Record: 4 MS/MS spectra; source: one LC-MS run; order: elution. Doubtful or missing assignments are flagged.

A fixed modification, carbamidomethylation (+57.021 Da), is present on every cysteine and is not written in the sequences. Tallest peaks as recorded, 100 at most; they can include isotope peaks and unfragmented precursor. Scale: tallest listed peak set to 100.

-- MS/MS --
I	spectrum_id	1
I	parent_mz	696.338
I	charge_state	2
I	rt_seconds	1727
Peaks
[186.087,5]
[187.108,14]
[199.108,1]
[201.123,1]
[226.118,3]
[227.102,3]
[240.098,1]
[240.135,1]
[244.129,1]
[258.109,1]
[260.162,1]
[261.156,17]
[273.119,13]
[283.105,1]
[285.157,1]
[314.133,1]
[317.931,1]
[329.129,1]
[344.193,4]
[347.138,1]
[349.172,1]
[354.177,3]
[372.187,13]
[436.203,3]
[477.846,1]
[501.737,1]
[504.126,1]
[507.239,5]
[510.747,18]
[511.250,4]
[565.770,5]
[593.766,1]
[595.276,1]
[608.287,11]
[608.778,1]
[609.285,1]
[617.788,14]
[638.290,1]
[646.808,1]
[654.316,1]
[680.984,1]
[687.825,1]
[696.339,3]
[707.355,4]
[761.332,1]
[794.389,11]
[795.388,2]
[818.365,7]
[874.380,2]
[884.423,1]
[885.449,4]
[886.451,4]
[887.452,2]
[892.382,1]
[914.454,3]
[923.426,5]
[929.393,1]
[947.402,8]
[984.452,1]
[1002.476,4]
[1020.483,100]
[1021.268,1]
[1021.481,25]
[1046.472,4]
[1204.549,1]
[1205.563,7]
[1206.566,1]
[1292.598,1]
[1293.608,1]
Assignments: internal-GQ (186.087), b2 (187.108), internal-PQ(deam)-CO (199.108), internal-VT (201.123), b3-H2O (226.118), internal-PQ(deam) (227.102), b3 (244.129), internal-SGQ (273.119), internal-PQ(deam)S (314.133), a4 (344.193), y3 (349.172), b4 (372.187), y4 (436.203), y10-H2O++ (501.737), y5 (507.239), y10++ (510.747), y10++ M+1 (511.250), y11-H2O++ (565.770), y6 (608.287), y6 M+1 (609.285), y13-NH3++ (638.290), prec-NH3++ (687.825), prec++ (696.339), y7 (707.355), y8 (794.389), y8 M+1 (795.388), y9 (923.426), y10-H2O (1002.476), y10 (1020.483), y10 M+1 (1021.481), y12 (1205.563), y12 M+1 (1206.566), y13 (1292.598), y13 M+1 (1293.608)
Putative IDs:
* VSGQPQ(deam)SVTASSDK, probability 0.99
Calculated mass: 1390.6576 Da

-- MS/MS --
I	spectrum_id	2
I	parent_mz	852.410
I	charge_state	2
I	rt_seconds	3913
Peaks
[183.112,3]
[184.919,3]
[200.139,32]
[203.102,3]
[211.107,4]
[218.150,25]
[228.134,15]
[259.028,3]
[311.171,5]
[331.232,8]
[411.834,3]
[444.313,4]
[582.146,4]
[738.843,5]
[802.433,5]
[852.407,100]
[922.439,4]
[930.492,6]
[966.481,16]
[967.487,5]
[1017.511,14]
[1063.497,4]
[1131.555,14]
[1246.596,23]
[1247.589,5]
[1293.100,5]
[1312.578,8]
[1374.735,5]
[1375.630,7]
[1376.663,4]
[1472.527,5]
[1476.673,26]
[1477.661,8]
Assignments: a2 (200.139), b2-NH3 (211.107), y2 (218.150), b2 (228.134), b3-H2O (311.171), y3 (331.232), y4 (444.313), y13++ (738.843), y7 (802.433), prec++ (852.407), y8 (930.492), y9 (1017.511), y10 (1131.555), y11 (1246.596), y11 M+1 (1247.589), y12 (1375.630), y13 (1476.673)
Putative IDs:
* NLTEDNSQN(deam)QDLIAK, probability 0.50
* NLTEDNSQNQ(deam)DLIAK, probability 0.45

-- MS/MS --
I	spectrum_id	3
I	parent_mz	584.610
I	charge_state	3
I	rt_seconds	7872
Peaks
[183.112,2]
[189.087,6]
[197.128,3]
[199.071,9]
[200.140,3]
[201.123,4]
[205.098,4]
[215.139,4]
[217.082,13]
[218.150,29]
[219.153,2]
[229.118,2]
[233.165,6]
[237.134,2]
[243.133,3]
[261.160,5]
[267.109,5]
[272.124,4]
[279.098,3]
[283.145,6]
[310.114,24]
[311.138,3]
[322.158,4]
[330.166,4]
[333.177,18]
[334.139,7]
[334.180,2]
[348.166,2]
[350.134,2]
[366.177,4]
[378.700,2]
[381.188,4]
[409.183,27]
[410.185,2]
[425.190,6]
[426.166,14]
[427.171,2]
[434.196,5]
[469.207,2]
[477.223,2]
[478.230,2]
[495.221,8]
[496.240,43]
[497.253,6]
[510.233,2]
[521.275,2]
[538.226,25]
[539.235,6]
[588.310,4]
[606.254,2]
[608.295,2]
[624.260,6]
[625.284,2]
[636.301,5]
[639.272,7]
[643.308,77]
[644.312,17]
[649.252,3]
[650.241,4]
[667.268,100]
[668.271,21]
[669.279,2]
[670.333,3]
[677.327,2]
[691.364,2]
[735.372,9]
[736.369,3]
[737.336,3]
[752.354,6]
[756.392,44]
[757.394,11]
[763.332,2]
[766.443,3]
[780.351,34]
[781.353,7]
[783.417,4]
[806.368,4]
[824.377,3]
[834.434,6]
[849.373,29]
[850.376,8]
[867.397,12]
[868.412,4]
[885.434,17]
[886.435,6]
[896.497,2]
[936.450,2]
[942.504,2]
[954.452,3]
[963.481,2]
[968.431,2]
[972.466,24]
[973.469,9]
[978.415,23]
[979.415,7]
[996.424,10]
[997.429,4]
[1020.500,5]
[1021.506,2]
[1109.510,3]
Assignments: internal-SE-CO (189.087), internal-SE-H2O (199.071), y2-H2O (200.140), y2-NH3 (201.123), b3++ (205.098), internal-EI-CO (215.139), internal-SE (217.082), y2 (218.150), y2 M+1 (219.153), internal-VE (229.118), internal-LF-CO (233.165), internal-HV (237.134), internal-EI (243.133), internal-LF (261.160), internal-YD (279.098), internal-FY-CO (283.145), b2 (310.114), internal-FY (311.138), y5++ (322.158), internal-EIS (330.166), y3 (333.177), b5++ (334.139), y3 M+1 (334.180), internal-HVE-H2O (348.166), internal-YDA (350.134), internal-HVE (366.177), y6++ (378.700), a3 (381.188), b3 (409.183), b3 M+1 (410.185), b7-H2O++ (425.190), internal-FYD (426.166), internal-FYD M+1 (427.171), b7++ (434.196), y4-H2O (478.230), internal-HVEE (495.221), y4 (496.240), a4 (510.233), b4 (538.226), a5 (639.272), y5 (643.308), y5 M+1 (644.312), b5-H2O (649.252), b5 (667.268), b5 M+1 (668.271), b5 M+2 (669.279), a6 (752.354), y6 (756.392), y6 M+1 (757.394), b6 (780.351), b6 M+1 (781.353), b7-H2O (849.373), b7-H2O M+1 (850.376), y7-NH3 (868.412), y7 (885.434), y7 M+1 (886.435), y8-H2O (954.452), a8 (968.431), y8 (972.466), y8 M+1 (973.469), b8-H2O (978.415), b8-H2O M+1 (979.415), b8 (996.424), b8 M+1 (997.429), b9 (1109.510)
Putative IDs:
* (carb)-EHVEEISELFYDAK, probability 0.99
Calculated mass: 1750.8050 Da

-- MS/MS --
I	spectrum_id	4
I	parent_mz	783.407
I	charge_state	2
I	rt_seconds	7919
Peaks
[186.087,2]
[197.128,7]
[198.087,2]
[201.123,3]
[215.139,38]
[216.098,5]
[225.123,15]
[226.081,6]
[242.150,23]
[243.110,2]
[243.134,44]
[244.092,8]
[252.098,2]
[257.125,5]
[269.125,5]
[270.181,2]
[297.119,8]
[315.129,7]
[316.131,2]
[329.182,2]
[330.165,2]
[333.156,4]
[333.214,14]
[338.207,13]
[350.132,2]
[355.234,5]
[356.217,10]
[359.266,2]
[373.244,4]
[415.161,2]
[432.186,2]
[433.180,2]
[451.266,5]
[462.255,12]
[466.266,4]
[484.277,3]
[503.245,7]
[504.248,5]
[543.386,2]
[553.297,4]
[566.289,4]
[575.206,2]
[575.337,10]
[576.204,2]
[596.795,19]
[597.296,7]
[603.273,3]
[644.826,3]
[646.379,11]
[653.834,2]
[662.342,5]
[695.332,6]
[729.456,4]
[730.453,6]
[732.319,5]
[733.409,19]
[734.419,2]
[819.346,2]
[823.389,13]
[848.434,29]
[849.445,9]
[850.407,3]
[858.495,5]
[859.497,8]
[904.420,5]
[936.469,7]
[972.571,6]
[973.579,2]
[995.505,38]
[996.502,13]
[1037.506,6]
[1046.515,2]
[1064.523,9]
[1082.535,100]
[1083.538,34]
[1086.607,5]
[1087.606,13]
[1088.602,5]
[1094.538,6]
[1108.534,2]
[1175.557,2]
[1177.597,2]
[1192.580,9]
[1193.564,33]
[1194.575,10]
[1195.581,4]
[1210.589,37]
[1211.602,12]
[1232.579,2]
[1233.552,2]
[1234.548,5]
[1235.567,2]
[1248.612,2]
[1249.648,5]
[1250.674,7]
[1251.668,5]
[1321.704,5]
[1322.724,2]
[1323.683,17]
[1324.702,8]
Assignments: internal-QS-H2O (198.087), a2 (215.139), internal-QS (216.098), b2-H2O (225.123), internal-LQ (242.150), b2 (243.134), internal-LQS (329.182), internal-LQ(deam)S (330.165), y3 (333.214), b3-H2O (338.207), internal-SFD (350.132), internal-LLQ (355.234), b3 (356.217), y4 (462.255), b4-H2O (466.266), b4 (484.277), b5-H2O (553.297), y5 (575.337), y11-H2O++ (596.795), y11-H2O++ M+1 (597.296), y6 (646.379), y12-NH3++ (653.834), y12++ (662.342), y7 (733.409), y7 M+1 (734.419), y8 (848.434), y8 M+1 (849.445), y9 (995.505), y9 M+1 (996.502), y10-H2O (1064.523), y10 (1082.535), y10 M+1 (1083.538), y11-H2O (1192.580), y11-NH3 (1193.564), y11-NH3 M+1 (1194.575), y11-NH3 M+2 (1195.581), y11 (1210.589), y11 M+1 (1211.602), y12 (1323.683)
Putative IDs:
* ELLQSFDSALQ(deam)SVK, probability 0.99
Calculated mass: 1564.7985 Da

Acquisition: The biological source of the sample is Homo sapiens. A methods benchmark asking whether a fast online 2D SCX-RP UHPLC-MS/MS workflow can match or beat long-gradient 1D RP UHPLC-MS/MS for proteome coverage, given total analysis time and sample amount. A human cell lysate digest was analysed by 1D runs with gradients from 45 to 600 min in triplicate, and by 2D runs with short or long gradients over SCX salt-step fractions. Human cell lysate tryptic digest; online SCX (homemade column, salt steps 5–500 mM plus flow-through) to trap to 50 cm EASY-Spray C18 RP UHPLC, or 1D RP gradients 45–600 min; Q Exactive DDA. Conditions of this sample: run type: fraction series; material: cell lysate tryptic digest; method: 2D SCX-RP UHPLC-MS/MS, long gradients; fraction: SCX 10 mM salt step. Digestion: trypsin. The spectra were recorded with HCD fragmentation.